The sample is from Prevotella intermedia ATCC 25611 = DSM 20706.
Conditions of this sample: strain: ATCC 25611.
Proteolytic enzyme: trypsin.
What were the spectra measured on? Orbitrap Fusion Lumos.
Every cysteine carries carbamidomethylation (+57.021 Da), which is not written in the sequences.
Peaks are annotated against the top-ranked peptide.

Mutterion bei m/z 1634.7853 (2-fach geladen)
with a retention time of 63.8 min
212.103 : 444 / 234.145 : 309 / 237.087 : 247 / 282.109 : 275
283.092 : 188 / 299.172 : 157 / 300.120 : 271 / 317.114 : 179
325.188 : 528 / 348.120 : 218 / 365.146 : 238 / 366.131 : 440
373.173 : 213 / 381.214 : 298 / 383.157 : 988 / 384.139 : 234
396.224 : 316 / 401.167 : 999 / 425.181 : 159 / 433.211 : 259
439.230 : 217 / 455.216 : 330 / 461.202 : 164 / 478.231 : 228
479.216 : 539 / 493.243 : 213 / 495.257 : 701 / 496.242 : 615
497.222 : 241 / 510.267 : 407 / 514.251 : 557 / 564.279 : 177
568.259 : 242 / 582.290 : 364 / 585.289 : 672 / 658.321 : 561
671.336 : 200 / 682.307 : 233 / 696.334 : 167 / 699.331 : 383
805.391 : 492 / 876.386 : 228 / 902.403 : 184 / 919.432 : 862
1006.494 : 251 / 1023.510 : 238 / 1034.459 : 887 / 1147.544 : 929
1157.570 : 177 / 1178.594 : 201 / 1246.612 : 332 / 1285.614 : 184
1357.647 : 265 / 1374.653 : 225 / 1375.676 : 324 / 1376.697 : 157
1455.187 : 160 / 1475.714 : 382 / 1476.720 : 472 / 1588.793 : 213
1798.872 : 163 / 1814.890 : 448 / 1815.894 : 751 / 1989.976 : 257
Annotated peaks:
y2+	234.145
y3+	381.214
y4+	495.257
y5+	658.321
y6+	805.391
y7+	919.432
y8+	1034.459
y9+	1147.544
y10+	1246.612
y12+	1475.714
y13+	1588.793
y15+	1814.890
y23++	1285.614
b2+	300.120
b3+	401.167
b4+	514.251
b5+	585.289
b6+	699.331
b9+	1023.510
y4-NH3+	478.231
y7-NH3+	902.403
y11-NH3+	1357.647
y27-NH3++	1476.720
b2-H2O+	282.109
b2-NH3+	283.092
b3-H2O+	383.157
b3-NH3+	384.139
b4-H2O+	496.242
b4-NH3+	497.222
b5-NH3+	568.259
b6-NH3+	682.307
b9-NH3+	1006.494
a3+	373.173
a6+	671.336
NP internal	212.103
IAN internal	299.172
PNI internal	325.188
IANP internal	396.224
NFY internal	425.181
NPNI internal	439.230
PNIAGE internal	582.290
y15+ iso1	1815.894
Putative peptide: [Acetyl]-QETIANPNIAGESSPELTQVIDNFYNFSK
Confidence: 0.90
Alternatives: -
Monoisotopic mass: 3267.5572 Da; Precursor error: -0.3 ppm; Explained intensity: 76%; Measured neutral mass: 3267.556 Da